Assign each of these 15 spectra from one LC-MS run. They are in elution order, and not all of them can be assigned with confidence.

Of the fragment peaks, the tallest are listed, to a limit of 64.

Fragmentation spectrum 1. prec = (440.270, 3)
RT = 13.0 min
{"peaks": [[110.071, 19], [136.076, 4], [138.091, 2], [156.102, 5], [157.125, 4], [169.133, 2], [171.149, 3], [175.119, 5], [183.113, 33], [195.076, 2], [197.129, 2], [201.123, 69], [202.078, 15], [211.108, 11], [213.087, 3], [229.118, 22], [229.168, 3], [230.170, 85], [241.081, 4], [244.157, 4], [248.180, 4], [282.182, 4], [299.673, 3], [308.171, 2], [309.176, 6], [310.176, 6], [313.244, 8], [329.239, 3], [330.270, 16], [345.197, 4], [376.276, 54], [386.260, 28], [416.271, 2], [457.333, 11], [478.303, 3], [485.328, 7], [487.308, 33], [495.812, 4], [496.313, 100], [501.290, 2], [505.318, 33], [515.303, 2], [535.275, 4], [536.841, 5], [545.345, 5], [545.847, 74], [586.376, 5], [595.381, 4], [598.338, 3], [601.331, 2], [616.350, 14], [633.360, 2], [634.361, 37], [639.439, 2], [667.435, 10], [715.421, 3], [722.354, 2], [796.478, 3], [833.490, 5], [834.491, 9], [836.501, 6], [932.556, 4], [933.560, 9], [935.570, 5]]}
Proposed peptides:
- EVVK(+229.16)EEK(+229.16) (confidence 0.99)
Mods: a TMT 6/10/11-plex tag on K4 and a TMT 6/10/11-plex tag on K7
Peaks accounted for: a2 201.123, b2-H2O 211.108, b2 229.118, intact tag 230.170, y2-H2O++ 244.157, b3-H2O 310.176, y1 376.276, int VK(+229.16) 457.333, y2-H2O 487.308, y4++ 496.313, y2 505.318, y5-H2O++ 536.841, y5++ 545.847, y6-H2O++ 586.376, y6++ 595.381, y3-H2O 616.350, y3 634.361, b4-H2O 667.435, int VK(+229.16)EE 715.421, b5-H2O 796.478

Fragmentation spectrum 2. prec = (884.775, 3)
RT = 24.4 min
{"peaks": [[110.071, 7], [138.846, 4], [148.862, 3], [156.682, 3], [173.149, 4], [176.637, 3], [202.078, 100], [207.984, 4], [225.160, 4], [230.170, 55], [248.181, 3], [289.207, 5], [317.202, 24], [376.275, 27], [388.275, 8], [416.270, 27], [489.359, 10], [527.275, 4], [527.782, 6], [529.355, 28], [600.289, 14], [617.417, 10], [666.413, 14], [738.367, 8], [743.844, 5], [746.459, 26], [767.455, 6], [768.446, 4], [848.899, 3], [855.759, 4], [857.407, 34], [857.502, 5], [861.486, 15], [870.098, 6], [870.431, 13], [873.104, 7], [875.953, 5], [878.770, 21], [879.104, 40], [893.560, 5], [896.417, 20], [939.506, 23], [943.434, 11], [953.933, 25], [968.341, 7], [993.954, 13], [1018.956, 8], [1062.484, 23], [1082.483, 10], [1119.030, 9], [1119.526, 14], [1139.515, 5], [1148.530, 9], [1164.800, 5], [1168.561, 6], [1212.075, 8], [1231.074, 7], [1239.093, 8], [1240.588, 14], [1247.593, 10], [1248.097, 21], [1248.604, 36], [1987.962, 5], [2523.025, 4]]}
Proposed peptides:
- (+229.16)-SVIHTGDNLTGEGSGDDEQIK(+229.16) plus a sodium ion in place of a proton (+21.982 Da), site not determined (confidence 0.90)
Peaks accounted for: imm. H 110.071, intact tag 230.170, a1 289.207, b1 317.202, y1 376.275, a2 388.275, b2 416.270, y2 489.359, b8++ 527.275, b8++ 13C 527.782, b3 529.355, y9++ 600.289, y3 617.417, b4 666.413, y12++ 743.844, y4 746.459, b5 767.455, y14-NH3++ 848.899, y14++ 857.407, y5 861.486, parent-H2O+++ 878.770, parent-NH3+++ 879.104, b16++ 896.417, b7 939.506, y16++ 943.434, b17++ 953.933, y17++ 993.954, y18++ 1062.484, b19++ 1082.483, y19++ 1119.030, y19++ 13C 1119.526, y20++ 1168.561

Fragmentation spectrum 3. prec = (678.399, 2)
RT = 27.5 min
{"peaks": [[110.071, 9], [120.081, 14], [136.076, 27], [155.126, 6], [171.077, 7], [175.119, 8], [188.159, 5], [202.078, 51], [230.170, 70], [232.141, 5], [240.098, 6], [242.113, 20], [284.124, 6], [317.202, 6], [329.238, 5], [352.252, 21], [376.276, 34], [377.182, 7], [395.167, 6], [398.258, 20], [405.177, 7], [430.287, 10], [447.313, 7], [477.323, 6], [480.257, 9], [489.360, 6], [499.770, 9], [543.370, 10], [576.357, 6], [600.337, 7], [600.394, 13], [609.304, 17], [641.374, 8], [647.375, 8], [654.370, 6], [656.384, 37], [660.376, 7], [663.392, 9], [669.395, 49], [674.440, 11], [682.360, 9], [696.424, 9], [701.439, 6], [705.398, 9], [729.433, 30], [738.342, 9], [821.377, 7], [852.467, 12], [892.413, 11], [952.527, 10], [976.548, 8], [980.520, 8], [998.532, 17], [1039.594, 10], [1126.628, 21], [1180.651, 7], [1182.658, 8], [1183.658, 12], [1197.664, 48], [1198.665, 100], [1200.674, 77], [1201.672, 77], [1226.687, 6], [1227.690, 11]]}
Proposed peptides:
- (+229.16)-STIENALK(+229.16) with a sodium ion in place of a proton (+21.982 Da); the site is not settled (confidence 0.40)
Peaks accounted for: intact tag 230.170, b1 317.202, y1 376.276, y2 489.360, y3-NH3 543.370, parent-H2O++ 669.395, y4 674.440, b4 682.360, a7 952.527, b7 980.520, y7 1039.594

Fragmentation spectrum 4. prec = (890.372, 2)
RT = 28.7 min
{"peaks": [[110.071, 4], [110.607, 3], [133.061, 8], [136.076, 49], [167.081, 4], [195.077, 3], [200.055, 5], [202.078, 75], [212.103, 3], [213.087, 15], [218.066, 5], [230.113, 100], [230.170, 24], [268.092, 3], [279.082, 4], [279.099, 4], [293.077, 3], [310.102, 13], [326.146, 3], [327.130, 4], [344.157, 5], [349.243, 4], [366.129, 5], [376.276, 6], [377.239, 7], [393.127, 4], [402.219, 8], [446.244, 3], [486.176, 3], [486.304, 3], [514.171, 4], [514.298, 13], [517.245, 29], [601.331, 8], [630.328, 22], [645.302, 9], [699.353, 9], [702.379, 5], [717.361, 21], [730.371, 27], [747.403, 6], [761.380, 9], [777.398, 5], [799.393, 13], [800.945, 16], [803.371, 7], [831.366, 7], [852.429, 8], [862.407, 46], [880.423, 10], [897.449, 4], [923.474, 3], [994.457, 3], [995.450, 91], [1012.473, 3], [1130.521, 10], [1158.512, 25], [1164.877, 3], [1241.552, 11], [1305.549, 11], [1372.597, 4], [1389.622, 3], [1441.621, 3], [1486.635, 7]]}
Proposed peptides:
- (+229.16)-GDDISYDYM(+15.99)MNPN (confidence 0.95)
Mods: a TMT 6/10/11-plex tag on the N-terminus and oxidation on M9
Termini: one end was not made by the enzyme
Peaks accounted for: y1 133.061, imm. Y 136.076, y2-H2O 212.103, y2-NH3 213.087, y2 230.113, intact tag 230.170, int M(+15.99)M 279.082, int YD 279.099, y3-H2O 326.146, y3-NH3 327.130, y3 344.157, int SYD 366.129, int M(+15.99)MN 393.127, b2 402.219, b3 517.245, b4 630.328, b5-H2O 699.353, b5 717.361, a6 852.429, b6-H2O 862.407, b6 880.423, b7 995.450, a8 1130.521, b8 1158.512, b9-CH4SO 1241.552, b9 1305.549, b10-CH4SO 1372.597, b11-CH4SO 1486.635

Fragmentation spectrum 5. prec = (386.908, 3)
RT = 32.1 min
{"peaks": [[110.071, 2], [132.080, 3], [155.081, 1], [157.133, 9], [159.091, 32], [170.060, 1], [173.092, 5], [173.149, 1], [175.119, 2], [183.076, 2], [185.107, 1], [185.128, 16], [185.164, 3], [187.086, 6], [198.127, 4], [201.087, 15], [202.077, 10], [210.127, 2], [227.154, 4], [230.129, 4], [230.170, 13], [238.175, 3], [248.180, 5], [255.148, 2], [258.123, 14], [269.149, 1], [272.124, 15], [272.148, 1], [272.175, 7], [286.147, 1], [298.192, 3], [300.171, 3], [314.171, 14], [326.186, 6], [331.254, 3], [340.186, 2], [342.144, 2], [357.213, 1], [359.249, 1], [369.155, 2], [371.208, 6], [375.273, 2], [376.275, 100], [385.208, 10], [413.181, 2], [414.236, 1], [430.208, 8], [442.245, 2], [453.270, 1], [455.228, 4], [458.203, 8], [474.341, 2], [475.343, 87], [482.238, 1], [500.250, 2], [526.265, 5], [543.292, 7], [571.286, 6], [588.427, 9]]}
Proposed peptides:
- IAEAWIVK(+229.16) (confidence 0.99)
Mods: a TMT 6/10/11-plex tag on K8
Peaks accounted for: a2 157.133, imm. W 159.091, int AE-CO 173.092, int AE-H2O 183.076, b2 185.128, int AE 201.087, int AW-CO 230.129, intact tag 230.170, y2++ 238.175, int AW 258.123, int AEA 272.124, int WI-CO 272.175, int WI 300.171, b3 314.171, a4 357.213, y1-NH3 359.249, int AWI 371.208, y1 376.275, b4 385.208, int AEAW 458.203, y2 475.343, int EAWI 500.250, a5 543.292, b5 571.286, y3 588.427

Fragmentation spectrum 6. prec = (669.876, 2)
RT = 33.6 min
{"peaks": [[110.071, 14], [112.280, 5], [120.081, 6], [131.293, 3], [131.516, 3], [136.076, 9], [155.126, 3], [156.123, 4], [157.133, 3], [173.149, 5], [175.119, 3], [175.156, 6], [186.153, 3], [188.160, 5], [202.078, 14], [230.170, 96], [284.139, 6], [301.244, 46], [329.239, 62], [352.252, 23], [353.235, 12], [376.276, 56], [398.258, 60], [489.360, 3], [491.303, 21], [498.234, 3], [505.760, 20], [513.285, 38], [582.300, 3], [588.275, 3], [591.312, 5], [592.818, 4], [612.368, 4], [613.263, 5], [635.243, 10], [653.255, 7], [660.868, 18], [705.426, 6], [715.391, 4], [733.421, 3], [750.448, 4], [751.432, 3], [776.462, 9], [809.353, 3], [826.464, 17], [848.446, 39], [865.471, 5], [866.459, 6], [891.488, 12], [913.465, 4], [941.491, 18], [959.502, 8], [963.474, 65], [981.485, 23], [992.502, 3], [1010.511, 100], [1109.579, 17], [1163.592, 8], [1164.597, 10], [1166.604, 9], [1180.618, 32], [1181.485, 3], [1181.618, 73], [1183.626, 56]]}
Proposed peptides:
- (+229.16)-VPWVDDK(+229.16), carrying a sodium ion in place of a proton (+21.982 Da) at an undetermined site (confidence 0.90)
Peaks accounted for: intact tag 230.170, a1 301.244, b1 329.239, y1 376.276, y2 491.303, y6++ 505.760, b3 612.368, int PWVD(+21.98)D 635.243, parent-H2O++ 660.868, b5 848.446, y5 913.465, b6 963.474, y6-H2O 992.502, y6 1010.511

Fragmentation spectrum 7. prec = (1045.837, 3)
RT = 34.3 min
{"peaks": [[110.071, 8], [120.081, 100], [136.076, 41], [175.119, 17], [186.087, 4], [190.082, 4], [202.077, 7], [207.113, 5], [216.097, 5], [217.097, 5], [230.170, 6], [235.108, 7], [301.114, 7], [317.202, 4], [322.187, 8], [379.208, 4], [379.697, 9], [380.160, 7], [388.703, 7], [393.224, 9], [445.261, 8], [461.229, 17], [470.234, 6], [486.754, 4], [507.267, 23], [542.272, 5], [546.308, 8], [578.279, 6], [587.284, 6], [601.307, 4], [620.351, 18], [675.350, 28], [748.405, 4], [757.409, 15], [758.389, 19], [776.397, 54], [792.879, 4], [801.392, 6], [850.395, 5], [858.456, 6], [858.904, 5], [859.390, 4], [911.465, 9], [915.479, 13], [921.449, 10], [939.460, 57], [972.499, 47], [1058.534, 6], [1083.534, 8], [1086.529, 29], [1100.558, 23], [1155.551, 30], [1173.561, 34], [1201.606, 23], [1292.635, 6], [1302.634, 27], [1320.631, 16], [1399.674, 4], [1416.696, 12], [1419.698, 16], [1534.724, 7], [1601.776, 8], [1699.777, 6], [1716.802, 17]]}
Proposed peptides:
- (+229.16)-SQTETYFSFVN(+0.98)GQNTTQGGTHLNAFR (confidence 0.90)
Mods: a TMT 6/10/11-plex tag on the N-terminus and deamidation on N11
Peaks accounted for: imm. H 110.071, imm. F 120.081, imm. Y 136.076, y1 175.119, int GQ 186.087, int FS-CO 207.113, int NT 216.097, int FS-H2O 217.097, intact tag 230.170, int FS 235.108, int N(+0.98)GQ 301.114, b1 317.202, y2 322.187, y6++ 379.208, y3 393.224, b2 445.261, y9++ 486.754, y4 507.267, y10-NH3++ 542.272, b3 546.308, y11++ 601.307, y5 620.351, b4 675.350, a5 748.405, y6 757.409, b5-H2O 758.389, b5 776.397, y15-NH3++ 792.879, y15++ 801.392, y16-NH3++ 850.395, y7 858.456, y16++ 858.904, a6 911.465, y8 915.479, b6-H2O 921.449, b6 939.460, y9 972.499, a7 1058.534, y10-NH3 1083.534, b7 1086.529, y10 1100.558, b8-H2O 1155.551, b8 1173.561, y11 1201.606, a9 1292.635, b9 1320.631, y13-NH3 1399.674, y13 1416.696, b10 1419.698, b11 1534.724, y15 1601.776, y16-NH3 1699.777, y16 1716.802

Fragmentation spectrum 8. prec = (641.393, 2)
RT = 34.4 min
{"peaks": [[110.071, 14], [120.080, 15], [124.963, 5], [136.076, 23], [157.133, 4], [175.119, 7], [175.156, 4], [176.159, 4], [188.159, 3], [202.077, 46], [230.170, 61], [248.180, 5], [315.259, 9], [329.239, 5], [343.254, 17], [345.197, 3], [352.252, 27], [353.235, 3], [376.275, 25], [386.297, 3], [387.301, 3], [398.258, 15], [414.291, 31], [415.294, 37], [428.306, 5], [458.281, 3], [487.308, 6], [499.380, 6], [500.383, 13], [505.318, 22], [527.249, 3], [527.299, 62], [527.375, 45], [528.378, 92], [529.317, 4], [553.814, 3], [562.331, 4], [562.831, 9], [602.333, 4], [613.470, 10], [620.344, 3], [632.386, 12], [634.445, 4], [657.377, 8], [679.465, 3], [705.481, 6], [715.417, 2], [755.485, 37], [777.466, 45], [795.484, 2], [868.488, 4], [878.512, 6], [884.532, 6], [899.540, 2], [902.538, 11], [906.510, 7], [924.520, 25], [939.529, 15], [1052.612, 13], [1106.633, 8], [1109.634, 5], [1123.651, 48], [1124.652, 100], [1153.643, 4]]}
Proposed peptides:
- (+229.16)-LALIDEK(+229.16) plus a sodium ion in place of a proton (+21.982 Da), site not determined (confidence 0.80)
- (+229.16)-IALLDEK(+229.16) with a sodium ion in place of a proton (+21.982 Da) (unlocalised) (confidence 0.10)
I/L variants: identical fragment masses.
Peaks accounted for (first sequence): intact tag 230.170, a1 315.259, b1 343.254, y1 376.275, a2 386.297, b2 414.291, a3 499.380, y2 527.299, b3 527.375, parent-H2O++ 632.386, b5 755.485, y5 868.488, a6 878.512, b6 906.510, y6 939.529

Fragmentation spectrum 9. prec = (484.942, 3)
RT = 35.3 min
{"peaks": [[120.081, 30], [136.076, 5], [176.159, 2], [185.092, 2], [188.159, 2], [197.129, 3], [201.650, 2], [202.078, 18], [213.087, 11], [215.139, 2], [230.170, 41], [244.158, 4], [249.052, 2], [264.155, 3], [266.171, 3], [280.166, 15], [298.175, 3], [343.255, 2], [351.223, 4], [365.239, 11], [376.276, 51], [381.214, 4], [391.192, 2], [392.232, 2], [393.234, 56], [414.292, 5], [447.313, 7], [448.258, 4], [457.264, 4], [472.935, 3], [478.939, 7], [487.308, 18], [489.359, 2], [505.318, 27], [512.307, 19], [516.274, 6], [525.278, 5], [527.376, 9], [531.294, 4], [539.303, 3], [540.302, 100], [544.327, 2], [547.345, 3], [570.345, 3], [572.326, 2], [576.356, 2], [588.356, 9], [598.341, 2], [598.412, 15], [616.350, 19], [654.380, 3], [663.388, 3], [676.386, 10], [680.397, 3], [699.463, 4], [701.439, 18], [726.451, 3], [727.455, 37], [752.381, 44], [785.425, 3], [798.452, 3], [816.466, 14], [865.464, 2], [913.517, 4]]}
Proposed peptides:
- (+229.16)-YFPDLT(-18.01)EK(+229.16) (confidence 0.85)
Mods: a TMT 6/10/11-plex tag on the N-terminus, dehydration on T6 and a TMT 6/10/11-plex tag on K8
Peaks accounted for: imm. F 120.081, imm. Y 136.076, int PD-CO 185.092, int LT(-18.01) 197.129, int PD 213.087, intact tag 230.170, y2-H2O++ 244.158, y4++ 351.223, a1 365.239, y1 376.276, b1 393.234, y6-H2O++ 448.258, y6++ 457.264, parent-H2O+++ 478.939, y2-H2O 487.308, y2 505.318, a2 512.307, b2 540.302, y3-H2O 570.345, y3 588.356, y4 701.439, b4 752.381, y5-H2O 798.452, y5 816.466, b5 865.464, y6 913.517

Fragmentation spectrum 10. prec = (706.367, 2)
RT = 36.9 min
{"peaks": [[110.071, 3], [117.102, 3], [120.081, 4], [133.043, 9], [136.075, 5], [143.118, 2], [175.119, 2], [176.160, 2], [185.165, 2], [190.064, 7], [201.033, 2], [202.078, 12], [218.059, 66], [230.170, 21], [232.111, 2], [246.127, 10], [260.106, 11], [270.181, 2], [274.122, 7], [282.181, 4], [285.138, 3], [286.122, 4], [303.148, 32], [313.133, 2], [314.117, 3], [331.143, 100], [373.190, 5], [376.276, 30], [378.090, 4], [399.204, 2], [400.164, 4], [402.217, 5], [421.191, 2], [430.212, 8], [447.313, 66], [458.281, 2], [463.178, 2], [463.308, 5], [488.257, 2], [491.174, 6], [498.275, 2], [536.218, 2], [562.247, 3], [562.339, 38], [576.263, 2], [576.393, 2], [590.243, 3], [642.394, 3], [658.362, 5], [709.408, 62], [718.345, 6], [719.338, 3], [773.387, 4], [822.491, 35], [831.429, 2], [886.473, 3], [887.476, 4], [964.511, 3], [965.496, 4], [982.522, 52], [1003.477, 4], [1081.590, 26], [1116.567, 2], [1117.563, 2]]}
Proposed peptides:
- C(+57.02)GIVC(+57.02)LFDAK(+229.16) (confidence 0.99)
Mods: carbamidomethylation on C1, carbamidomethylation on C5 and a TMT 6/10/11-plex tag on K10
Peaks accounted for: imm. F 120.081, a1 133.043, a2 190.064, b2 218.059, intact tag 230.170, int VC(+57.02)-CO 232.111, int C(+57.02)L-CO 246.127, int VC(+57.02) 260.106, int GIV 270.181, int C(+57.02)L 274.122, a3 303.148, b3-H2O 313.133, b3 331.143, int IVC(+57.02) 373.190, y1 376.276, a4 402.217, int C(+57.02)LF 421.191, b4 430.212, y2 447.313, int C(+57.02)LFD 536.218, a5 562.247, y3 562.339, b5 590.243, y4 709.408, y5 822.491, y6-H2O 964.511, y6-NH3 965.496, y6 982.522, y7 1081.590

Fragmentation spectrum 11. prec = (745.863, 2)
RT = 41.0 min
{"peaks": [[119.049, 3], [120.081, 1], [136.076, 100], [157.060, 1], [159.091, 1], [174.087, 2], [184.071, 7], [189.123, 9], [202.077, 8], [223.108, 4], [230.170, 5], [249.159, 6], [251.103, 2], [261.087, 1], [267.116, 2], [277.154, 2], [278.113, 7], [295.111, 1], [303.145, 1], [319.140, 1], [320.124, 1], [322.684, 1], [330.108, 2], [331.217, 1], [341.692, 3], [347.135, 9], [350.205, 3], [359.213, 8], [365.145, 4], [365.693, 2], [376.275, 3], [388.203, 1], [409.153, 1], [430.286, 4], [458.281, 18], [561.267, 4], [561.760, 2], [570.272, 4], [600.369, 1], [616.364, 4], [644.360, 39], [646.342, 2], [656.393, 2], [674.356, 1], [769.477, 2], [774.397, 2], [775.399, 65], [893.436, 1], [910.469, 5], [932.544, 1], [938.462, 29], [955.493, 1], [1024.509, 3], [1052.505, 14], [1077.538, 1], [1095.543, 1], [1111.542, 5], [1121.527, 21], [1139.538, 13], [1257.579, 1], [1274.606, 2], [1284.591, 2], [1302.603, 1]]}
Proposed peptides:
- (+229.16)-EVWMYNSYLG (confidence 0.99)
Mods: a TMT 6/10/11-plex tag on the N-terminus
Termini: one end was not made by the enzyme
Peaks accounted for: imm. Y 136.076, imm. W 159.091, y2 189.123, int SY-CO 223.108, intact tag 230.170, int YL-CO 249.159, int SY 251.103, int MY-CO 267.116, int YL 277.154, int YN 278.113, int MY 295.111, a1 331.217, int YNS-H2O 347.135, b1 359.213, int YNS 365.145, int MYN 409.153, a2 430.286, b2 458.281, a3 616.364, b3 644.360, b4 775.399, a5 910.469, b5 938.462, a6 1024.509, b6 1052.505, a7 1111.542, b7-H2O 1121.527, b7 1139.538, a8 1274.606, b8-H2O 1284.591, b8 1302.603

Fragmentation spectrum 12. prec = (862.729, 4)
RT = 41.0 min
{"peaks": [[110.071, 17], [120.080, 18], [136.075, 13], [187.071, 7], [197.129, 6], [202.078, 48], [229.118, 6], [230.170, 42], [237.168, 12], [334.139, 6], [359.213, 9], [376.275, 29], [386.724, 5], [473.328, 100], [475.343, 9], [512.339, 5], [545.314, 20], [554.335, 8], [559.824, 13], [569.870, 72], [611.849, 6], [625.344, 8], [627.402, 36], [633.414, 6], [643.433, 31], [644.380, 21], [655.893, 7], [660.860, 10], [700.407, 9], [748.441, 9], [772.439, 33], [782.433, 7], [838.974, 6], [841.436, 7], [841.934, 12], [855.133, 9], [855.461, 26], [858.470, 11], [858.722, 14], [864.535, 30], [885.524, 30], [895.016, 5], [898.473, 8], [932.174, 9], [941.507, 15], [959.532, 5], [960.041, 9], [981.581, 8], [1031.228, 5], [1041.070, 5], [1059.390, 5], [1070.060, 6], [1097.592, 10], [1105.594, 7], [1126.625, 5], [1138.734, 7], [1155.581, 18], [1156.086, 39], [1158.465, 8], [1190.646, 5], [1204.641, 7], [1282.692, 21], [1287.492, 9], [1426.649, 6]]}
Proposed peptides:
- (+229.16)-ESVVQLPSGLQYEIITEGDGPK(+229.16)PGPK(+229.16), carrying a sodium ion in place of a proton (+21.982 Da) at an undetermined site (confidence 0.90)
Peaks accounted for: imm. Y 136.075, intact tag 230.170, y2++ 237.168, b1 359.213, y1 376.275, y2 473.328, y3-H2O 512.339, b3 545.314, y7++ 569.870, y4 627.402, b4 644.380, y9++ 655.893, b5 772.439, y20+++ 855.133, y20+++ 13C 855.461, parent-NH3++++ 858.470, parent-NH3++++ 13C 858.722, b6 885.524, y13++ 895.016, y14++ 959.532, y14++ 13C 960.041, y15++ 1041.070, b9 1126.625, y7 1138.734

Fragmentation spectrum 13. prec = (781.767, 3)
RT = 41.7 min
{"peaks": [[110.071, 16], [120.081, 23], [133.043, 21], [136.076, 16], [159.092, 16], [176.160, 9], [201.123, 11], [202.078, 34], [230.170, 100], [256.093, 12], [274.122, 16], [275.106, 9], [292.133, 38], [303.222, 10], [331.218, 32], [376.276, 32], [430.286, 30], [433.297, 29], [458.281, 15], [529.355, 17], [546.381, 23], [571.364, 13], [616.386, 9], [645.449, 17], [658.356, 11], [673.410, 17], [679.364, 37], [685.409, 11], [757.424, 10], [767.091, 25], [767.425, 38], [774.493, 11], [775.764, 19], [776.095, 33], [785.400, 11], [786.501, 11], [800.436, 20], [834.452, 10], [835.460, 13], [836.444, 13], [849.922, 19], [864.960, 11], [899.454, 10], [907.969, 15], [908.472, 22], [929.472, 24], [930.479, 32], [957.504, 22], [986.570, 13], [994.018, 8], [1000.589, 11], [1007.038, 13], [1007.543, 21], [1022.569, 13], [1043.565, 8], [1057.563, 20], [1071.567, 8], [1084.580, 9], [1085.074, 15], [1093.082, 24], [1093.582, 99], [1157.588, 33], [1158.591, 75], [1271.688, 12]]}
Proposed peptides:
- (+229.16)-TVVSGIAESFTPEEVIGK(+229.16) + a sodium ion in place of a proton (+21.982 Da) (site open) (confidence 0.90)
Peaks accounted for: imm. F 120.081, intact tag 230.170, a1 303.222, b1 331.218, y1 376.276, b2 430.286, y2 433.297, b3 529.355, y3 546.381, b4 616.386, y4 645.449, b5 673.410, y10++ 679.364, y5 774.493, parent-H2O+++ 775.764, parent-NH3+++ 776.095, y15-NH3++ 899.454, y15++ 907.969, y15++ 13C 908.472, y16++ 957.504, b8 986.570, y17++ 1007.038, y17++ 13C 1007.543, y7 1022.569

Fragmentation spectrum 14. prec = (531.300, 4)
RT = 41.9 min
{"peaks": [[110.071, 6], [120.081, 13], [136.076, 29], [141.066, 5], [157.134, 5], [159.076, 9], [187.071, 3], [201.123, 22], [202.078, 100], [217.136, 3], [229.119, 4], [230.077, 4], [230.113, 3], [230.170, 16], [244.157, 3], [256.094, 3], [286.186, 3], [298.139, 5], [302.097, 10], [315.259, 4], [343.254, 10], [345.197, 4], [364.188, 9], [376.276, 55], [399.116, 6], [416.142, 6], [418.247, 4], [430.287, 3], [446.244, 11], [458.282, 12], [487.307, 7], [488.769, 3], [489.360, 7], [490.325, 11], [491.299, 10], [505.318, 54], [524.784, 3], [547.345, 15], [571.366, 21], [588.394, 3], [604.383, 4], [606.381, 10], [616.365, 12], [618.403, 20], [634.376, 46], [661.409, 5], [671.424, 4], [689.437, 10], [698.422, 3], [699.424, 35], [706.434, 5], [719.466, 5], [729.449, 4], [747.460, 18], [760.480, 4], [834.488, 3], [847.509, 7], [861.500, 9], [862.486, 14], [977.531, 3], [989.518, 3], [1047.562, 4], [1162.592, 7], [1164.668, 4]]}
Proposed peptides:
- (+229.16)-LFGSIN(+0.98)NADLSAALEK(+229.16) (confidence 0.70)
- (+229.16)-LFGSINN(+0.98)ADLSAALEK(+229.16) (confidence 0.30)
Positional isomers that this scan does not fully resolve.
Peaks accounted for (first sequence): imm. F 120.081, int SA-H2O 141.066, int SA 159.076, int AD 187.071, int SI 201.123, int IN(+0.98) 229.119, int N(+0.98)N 230.077, int SAA 230.113, intact tag 230.170, y2-H2O++ 244.157, a1 315.259, b1 343.254, y1 376.276, int N(+0.98)NAD 416.142, y2-H2O 487.307, b2 490.325, y2 505.318, b3 547.345, a4 606.381, b4-H2O 616.365, y3 618.403, b4 634.376, y4-H2O 671.424, y4 689.437, a5 719.466, b5-H2O 729.449, b5 747.460, y5 760.480, a6 834.488, y6 847.509, b6 862.486, b8 1047.562, b9 1162.592

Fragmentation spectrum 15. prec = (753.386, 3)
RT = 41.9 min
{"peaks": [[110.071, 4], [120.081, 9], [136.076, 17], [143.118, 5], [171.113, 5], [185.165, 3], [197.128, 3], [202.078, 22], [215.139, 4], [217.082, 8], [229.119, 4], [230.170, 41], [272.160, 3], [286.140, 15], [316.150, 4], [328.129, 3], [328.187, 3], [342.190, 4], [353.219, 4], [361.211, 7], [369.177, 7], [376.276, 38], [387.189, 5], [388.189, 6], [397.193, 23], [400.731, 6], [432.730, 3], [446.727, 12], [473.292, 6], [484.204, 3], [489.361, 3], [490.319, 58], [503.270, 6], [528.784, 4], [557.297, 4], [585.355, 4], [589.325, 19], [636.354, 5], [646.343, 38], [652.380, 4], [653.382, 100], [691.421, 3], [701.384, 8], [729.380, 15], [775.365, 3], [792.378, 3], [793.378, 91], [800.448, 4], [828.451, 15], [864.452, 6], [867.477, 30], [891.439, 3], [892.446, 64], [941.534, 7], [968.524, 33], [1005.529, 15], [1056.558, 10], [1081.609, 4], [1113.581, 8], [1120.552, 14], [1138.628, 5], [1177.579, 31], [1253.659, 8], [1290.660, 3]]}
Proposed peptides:
- (+229.16)-MQ(+0.98)DGMVLDGLTDVYNK(+229.16) (confidence 0.80)
- (+229.16)-MQDGMVLDGLTDVYNK(+229.16) at M+1 (confidence 0.10)
The extra dalton could be deamidation or an isotope peak.
Peaks accounted for (first sequence): imm. Y 136.076, intact tag 230.170, int GLT 272.160, int LDG 286.140, int TDV 316.150, int VLD 328.187, b1 361.211, y1 376.276, int DGLT 387.189, y2-NH3 473.292, y2 490.319, y3-NH3 636.354, y3 653.382, y5 867.477, y6 968.524, y7 1081.609, y8 1138.628, y9 1253.659

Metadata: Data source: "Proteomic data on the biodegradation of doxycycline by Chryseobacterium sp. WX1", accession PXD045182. The sample derives from Chryseobacterium sp. P567. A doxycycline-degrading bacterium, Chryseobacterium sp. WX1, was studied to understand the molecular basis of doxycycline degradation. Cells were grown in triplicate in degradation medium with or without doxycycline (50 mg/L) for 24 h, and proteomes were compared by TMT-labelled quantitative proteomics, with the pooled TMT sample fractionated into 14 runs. Sample details: strain: WX1; material: cells; time: 24 h; medium: doxycycline degradation medium. The peptides result from digestion with trypsin. Mass spectrometer: Orbitrap Exploris 480. Fragmentation method: HCD.